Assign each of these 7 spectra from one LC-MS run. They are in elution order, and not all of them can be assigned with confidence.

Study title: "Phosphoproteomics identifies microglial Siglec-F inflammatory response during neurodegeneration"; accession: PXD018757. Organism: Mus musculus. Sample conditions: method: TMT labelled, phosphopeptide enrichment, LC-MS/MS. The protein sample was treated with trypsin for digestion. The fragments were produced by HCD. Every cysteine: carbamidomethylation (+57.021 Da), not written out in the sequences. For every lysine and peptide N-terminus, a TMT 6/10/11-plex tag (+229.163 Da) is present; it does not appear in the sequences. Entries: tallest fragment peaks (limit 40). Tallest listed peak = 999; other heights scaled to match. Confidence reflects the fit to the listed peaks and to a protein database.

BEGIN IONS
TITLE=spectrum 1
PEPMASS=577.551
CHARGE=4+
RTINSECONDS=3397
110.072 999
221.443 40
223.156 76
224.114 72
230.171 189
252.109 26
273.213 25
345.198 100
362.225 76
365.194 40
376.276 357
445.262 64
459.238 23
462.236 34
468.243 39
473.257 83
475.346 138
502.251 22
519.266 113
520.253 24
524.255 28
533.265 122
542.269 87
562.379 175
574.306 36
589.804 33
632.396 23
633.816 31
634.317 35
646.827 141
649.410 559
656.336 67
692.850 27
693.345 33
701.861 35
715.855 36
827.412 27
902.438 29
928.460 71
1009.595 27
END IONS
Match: DQTTS[+79.9663]TTHINHISSVK - very low, 30%; alternatively DQTTSTT[+79.9663]HINHISSVK - very low, 30%; alternatively DQTT[+79.9663]STTHINHISSVK - very low, 20%; alternatively DQTTST[+79.9663]THINHISSVK - very low, 20%
Protein match: Protein FAM171B (Fam171b, Q14CH0); Species: Mus musculus
Fragment ions under the best match: imm. H at 110.072 | y4 at 649.410 | y1 at 376.276 | tag ion at 230.171 | y3 at 562.379 | y2 at 475.346 | b1 at 345.198 | b8-H3PO4^2 at 542.269 | b2 at 473.257 | internal NH-CO at 224.114 | a2 at 445.262 | internal HIN at 365.194 | b3 at 574.306 | internal NH at 252.109 | internal HINH at 502.251

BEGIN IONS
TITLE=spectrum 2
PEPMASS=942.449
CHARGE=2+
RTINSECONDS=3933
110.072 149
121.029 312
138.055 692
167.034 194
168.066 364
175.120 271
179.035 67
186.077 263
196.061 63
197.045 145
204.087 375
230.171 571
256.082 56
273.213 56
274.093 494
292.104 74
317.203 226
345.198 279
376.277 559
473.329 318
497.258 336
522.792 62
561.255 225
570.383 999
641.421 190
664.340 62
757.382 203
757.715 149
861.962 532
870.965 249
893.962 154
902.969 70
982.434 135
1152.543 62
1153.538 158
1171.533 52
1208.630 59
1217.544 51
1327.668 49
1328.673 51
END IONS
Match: DM[+15.9949]S[+79.9663]PSEGDVAPPK - high, 95%
Calculated mass: 1882.8789 Da; Share of listed intensity explained: 37%; Protein match: Capping protein inhibiting regulator of actin like (Cracdl, E9Q3M9); Species: Mus musculus; Stretches of unproven order: M2-V9
Fragment ions: y3 at 570.383 | tag ion at 230.171 | y1 at 376.277 | y2 at 473.329 | b1 at 345.198 | a1 at 317.203 | b3-H3PO4 at 561.255 | y4 at 641.421 | y10-NH3 at 1208.630

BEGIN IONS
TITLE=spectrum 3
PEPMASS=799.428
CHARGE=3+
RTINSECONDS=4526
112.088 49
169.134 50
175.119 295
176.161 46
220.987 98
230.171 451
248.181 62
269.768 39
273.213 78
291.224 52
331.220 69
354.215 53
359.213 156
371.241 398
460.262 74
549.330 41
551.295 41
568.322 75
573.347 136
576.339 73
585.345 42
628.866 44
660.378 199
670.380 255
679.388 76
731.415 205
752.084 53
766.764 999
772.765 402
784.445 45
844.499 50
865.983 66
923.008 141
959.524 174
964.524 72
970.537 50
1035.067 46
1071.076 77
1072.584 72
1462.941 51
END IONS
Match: ETISAIDTSPKENT[+79.9663]PVR - high, 90%
Calculated mass: 2395.2402 Da; Share of listed intensity explained: 75%; Protein match: Protein shisa-6 (Shisa6, Q3UH99); Species: Mus musculus; Stretches of unproven order: T8-E12, P15-V16
Fragment ions: precursor-H3PO4^3 at 766.764 | tag ion at 230.171 | y3 at 371.241 | y1 at 175.119 | y10-H3PO4^2 at 670.380 | b5 at 731.415 | b4 at 660.378 | b7 at 959.524 | b1 at 359.213 | b13^2 at 923.008 | b3 at 573.347 | y5-H3PO4 at 568.322 | b2 at 460.262 | y8-H3PO4^2 at 576.339 | b14-H3PO4^2 at 964.524 | a1 at 331.220 | b12^2 at 865.983 | y3-NH3 at 354.215 | y16-H3PO4^2 at 970.537 | b6 at 844.499 | imm. R-NH3 at 112.088 | y12-H3PO4^2 at 784.445

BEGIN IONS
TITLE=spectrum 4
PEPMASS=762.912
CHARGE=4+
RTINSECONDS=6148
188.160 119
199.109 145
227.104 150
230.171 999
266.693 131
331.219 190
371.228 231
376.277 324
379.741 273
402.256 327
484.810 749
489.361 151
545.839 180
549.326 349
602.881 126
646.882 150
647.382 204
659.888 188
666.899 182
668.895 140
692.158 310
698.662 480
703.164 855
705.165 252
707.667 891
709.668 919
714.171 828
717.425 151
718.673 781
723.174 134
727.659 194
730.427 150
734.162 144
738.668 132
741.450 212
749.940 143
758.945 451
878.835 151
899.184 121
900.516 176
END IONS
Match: TAFPSKLETT[+79.9663]PTTS[+79.9663]PLPERK - moderate, 65%; alternatively TAFPSKLETT[+79.9663]PTT[+79.9663]SPLPERK - very low, 15%; alternatively TAFPSKLETT[+79.9663]PT[+79.9663]TSPLPERK - very low, 15%
Protein match: Leucine-rich repeat-containing protein 7 (Lrrc7, Q80TE7); Species: Mus musculus
Fragment ions under the best match: tag ion at 230.171 | y6^2 at 484.810 | b10-H3PO4^2 at 758.945 | b3 at 549.326 | b2 at 402.256 | y1 at 376.277 | y4^2 at 379.741 | y4-NH3^2 at 371.228 | y4-NH3 at 741.450 | b1 at 331.219 | b8^2 at 666.899 | b6^2 at 545.839 | b9^2 at 717.425 | y10-H3PO4^2 at 668.895 | y2^2 at 266.693

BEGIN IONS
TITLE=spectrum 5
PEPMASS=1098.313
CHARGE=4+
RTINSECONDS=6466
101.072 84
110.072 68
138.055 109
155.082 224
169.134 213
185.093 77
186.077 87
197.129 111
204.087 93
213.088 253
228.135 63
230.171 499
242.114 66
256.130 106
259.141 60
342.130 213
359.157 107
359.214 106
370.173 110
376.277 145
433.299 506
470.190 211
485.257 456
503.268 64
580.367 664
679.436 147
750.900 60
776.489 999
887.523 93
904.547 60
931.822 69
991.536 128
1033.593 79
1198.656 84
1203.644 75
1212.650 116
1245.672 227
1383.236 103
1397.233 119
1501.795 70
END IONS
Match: EGSPLKEES[+79.9663]LAREDSPLGSPGSQPGTPDEQPVFGK - very low, 35%; alternatively EGS[+79.9663]PLKEESLAREDSPLGSPGSQPGTPDEQPVFGK - very low, 30%; alternatively EGSPLKEESLAREDS[+79.9663]PLGSPGSQPGTPDEQPVFGK - very low, 10%; alternatively EGSPLKEESLAREDSPLGS[+79.9663]PGSQPGTPDEQPVFGK - very low, 10%
Protein match: Ermin (Ermn, Q5EBJ4); Species: Mus musculus
Fragment ions under the best match: y5 at 776.489 | y3 at 580.367 | y2 at 433.299 | tag ion at 230.171 | b3-H2O at 485.257 | internal PD at 213.088 | y9 at 1245.672 | internal PG at 155.082 | internal PV-CO at 169.134 | internal PDE at 342.130 | internal PDEQ at 470.190 | y4 at 679.436 | y1 at 376.277 | b14-H3PO4^2 at 991.536 | internal PV at 197.129 | internal PGSQ at 370.173 | b1 at 359.214 | internal PGT at 256.130 | y6-NH3 at 887.523 | imm. Q at 101.072 | y7 at 1033.593 | internal SP at 185.093 | internal GSP at 242.114 | b3 at 503.268 | y12^2 at 750.900 | y6 at 904.547

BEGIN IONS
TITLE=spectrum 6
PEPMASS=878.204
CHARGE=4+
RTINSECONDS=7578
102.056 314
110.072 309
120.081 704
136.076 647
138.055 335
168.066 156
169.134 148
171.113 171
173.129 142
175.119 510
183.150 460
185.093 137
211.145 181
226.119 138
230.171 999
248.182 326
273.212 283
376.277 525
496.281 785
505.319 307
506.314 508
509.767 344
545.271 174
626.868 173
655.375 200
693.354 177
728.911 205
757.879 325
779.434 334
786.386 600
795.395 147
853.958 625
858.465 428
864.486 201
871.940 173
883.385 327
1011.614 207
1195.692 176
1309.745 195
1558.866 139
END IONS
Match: GPRPGS[+79.9663]LDYSSGEGLGLTFGGPSPGPVKER - high, 90%
Calculated mass: 3508.7757 Da; Share of listed intensity explained: 58%; Protein match: SH3 and multiple ankyrin repeat domains protein 3 (Shank3, Q4ACU6); Species: Mus musculus; Stretches of unproven order: G1-D8, Y9-L15, G16-L17, P22-S23, P24-E29
Fragment ions: tag ion at 230.171 | b8-H3PO4^2 at 496.281 | imm. F at 120.081 | imm. Y at 136.076 | b14-H3PO4^2 at 786.386 | y1 at 175.119 | y7^2 at 506.314 | y13^2 at 779.434 | b13-H3PO4^2 at 757.879 | imm. E at 102.056 | y7 at 1011.614 | y12^2 at 728.911 | y15^2 at 864.486 | y11^2 at 655.375 | y11 at 1309.745 | b12-H3PO4^2 at 693.354 | y9 at 1195.692 | b8^2 at 545.271 | y10^2 at 626.868 | internal GL at 171.113 | internal PS at 185.093

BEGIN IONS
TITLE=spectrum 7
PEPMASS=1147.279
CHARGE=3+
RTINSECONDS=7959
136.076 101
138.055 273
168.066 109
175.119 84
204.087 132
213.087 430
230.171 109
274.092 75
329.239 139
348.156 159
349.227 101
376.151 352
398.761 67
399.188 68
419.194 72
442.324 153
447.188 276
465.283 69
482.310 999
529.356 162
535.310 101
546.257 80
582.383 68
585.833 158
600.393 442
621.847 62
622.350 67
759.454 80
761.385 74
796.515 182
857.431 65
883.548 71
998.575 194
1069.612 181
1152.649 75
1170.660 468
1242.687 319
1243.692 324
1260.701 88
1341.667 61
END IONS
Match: VISAPVSDATPDYAVVTALPPTSTPPT[+79.9663]PPLR - high, 85%
Calculated mass: 3438.7890 Da; Share of listed intensity explained: 79%; Protein match: Protein enabled homolog (Enah, Q03173); Species: Mus musculus; Stretches of unproven order: P5-V6, P11-T24, P25-T27, P28-L30
Fragment ions: y4 at 482.310 | b10 at 1170.660 | b4 at 600.393 | internal PD at 213.087 | internal PDY at 376.151 | y12-H3PO4 13C at 1243.692 | y12-H3PO4 at 1242.687 | internal PDYA at 447.188 | b8 at 998.575 | b6 at 796.515 | b9 at 1069.612 | b3 at 529.356 | b2 at 442.324 | b1 at 329.239 | tag ion at 230.171 | imm. Y at 136.076 | y1 at 175.119 | y7-H3PO4 at 759.454 | internal PDYAV at 546.257 | b10-H2O at 1152.649 | b7 at 883.548 | y4-NH3 at 465.283 | b4-H2O at 582.383 | internal PVSD at 399.188 | y12-H3PO4^2 13C at 622.350 | y7 at 857.431 | y12-H3PO4^2 at 621.847